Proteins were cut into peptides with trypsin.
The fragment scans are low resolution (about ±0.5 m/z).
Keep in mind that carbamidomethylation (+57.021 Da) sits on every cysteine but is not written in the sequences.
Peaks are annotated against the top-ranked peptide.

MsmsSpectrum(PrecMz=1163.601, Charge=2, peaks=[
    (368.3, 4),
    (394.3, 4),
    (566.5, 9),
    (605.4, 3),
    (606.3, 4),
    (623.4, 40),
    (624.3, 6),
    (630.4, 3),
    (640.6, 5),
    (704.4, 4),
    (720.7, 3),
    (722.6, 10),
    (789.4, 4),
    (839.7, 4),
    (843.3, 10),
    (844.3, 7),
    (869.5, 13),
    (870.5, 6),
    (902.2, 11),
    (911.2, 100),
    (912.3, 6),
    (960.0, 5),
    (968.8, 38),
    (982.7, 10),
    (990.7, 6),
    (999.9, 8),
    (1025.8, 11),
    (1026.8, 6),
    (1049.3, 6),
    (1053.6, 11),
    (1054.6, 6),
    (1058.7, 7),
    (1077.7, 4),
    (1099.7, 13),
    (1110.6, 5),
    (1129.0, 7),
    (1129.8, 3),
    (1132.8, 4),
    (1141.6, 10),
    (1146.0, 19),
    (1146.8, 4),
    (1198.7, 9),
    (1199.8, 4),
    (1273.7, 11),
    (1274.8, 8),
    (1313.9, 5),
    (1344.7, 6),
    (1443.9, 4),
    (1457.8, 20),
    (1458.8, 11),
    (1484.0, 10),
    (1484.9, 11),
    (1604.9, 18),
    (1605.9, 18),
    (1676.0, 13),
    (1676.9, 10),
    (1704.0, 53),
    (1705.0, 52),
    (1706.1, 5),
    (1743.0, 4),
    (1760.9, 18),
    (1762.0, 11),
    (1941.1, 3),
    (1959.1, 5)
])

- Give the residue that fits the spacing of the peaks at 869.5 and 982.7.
  The difference is 113.2, which corresponds to leucine or isoleucine (L/I), residue mass 113.1.

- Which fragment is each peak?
  368.3 is y4 | 566.5 is y6 | 605.4 is y7-H2O | 606.3 is y7-NH3 | 623.4 is y7 | 624.3 is y7+i | 704.4 is y8-H2O | 722.6 is y8 | 843.3 is b8 | 869.5 is y9 | 870.5 is y9+i | 902.2 is y18-H2O^2 | 911.2 is y18^2 | 968.8 is y19^2 | 982.7 is y10 | 1053.6 is b10 | 1054.6 is b10+i | 1099.7 is y21^2 | 1110.6 is b11 | 1198.7 is y12-H2O | 1273.7 is y13 | 1274.8 is y13+i | 1344.7 is b13 | 1457.8 is b14 | 1458.8 is b14+i | 1484.0 is y15 | 1484.9 is y15+i | 1604.9 is b15 | 1605.9 is b15+i | 1676.0 is a16 | 1704.0 is b16 | 1705.0 is b16+i | 1743.0 is b17-H2O | 1760.9 is b17 | 1762.0 is b17+i | 1941.1 is b19-H2O | 1959.1 is b19

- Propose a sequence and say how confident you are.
  * AGFDDGNR(+10)PIGSFLFVGPTGVGK(+8) (confident)

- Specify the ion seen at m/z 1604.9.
  The peak at m/z 1604.9 comes from b15, that is, the first 15 residues (AGFDDGNRPIGSFLF), charge 1+.

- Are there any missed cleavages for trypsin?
  Missed sites: 0.